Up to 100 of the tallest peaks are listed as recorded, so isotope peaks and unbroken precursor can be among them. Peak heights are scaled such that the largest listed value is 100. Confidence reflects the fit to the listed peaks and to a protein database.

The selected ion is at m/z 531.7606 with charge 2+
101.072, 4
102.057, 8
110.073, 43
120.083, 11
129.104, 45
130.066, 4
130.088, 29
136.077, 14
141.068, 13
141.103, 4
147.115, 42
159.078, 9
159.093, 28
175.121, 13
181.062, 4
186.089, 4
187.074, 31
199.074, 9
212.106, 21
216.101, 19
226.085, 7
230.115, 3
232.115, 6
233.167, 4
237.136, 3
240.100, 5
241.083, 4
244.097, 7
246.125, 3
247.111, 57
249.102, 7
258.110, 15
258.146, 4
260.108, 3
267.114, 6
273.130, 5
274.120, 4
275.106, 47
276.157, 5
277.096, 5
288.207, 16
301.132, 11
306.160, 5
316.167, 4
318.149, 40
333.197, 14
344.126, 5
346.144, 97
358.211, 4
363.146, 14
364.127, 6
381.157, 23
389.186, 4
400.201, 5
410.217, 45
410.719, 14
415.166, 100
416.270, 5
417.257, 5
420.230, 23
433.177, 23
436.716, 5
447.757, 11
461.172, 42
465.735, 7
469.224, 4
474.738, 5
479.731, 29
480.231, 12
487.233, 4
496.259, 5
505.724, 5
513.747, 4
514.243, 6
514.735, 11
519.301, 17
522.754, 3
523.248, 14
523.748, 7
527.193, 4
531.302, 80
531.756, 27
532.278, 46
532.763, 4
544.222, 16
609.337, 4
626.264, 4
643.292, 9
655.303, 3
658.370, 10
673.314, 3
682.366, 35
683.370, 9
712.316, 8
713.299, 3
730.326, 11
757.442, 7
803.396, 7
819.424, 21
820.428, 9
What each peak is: y1 +K 147.115, y2 +W 333.197, y3 +S 420.230, y4 +V 519.301, y5 +Y 682.366, y6 +H 819.424, y6²⁺ 410.217, y7²⁺ +E 474.738, b2 +NE 244.097, b3 +H 381.157, b4 +Y 544.222, b5 +V 643.292, b6 +S 730.326, y1-H2O 129.104, y1-NH3 130.088, y2-NH3 316.167, y7-H2O²⁺ 465.735, b2-H2O 226.085, b3-H2O 363.146, b3-NH3 364.127, b4-NH3 527.193, b5-NH3 626.264, b6-H2O 712.316, b6-NH3 713.299, a2 216.101, parent-H2O²⁺ 522.754, parent-NH3²⁺ 523.248, internal-HYV 400.201, internal-HYVS 487.233, E immonium 102.057, H immonium 110.073, Y immonium 136.077, W immonium 159.093, y6²⁺+i 410.719, parent-NH3²⁺+i 523.748, y5+i 683.370, y6+i 820.428
ID: NEHYVSWK (confidence 99%)
Mods: none
Calculated mass: 1061.4930 Da
Bond coverage: 7 of 7
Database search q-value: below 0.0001
Neutral mass: 1061.507 Da
Order not fixed by the main ion series: none

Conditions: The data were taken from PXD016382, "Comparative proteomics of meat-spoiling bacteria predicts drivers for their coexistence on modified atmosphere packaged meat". Recorded for this sample: material: bacterial cells; medium: meat simulation medium; time: exponential growth phase. The peptides come from proteins digested with trypsin. Data were collected with HCD fragmentation on Q Exactive HF-X.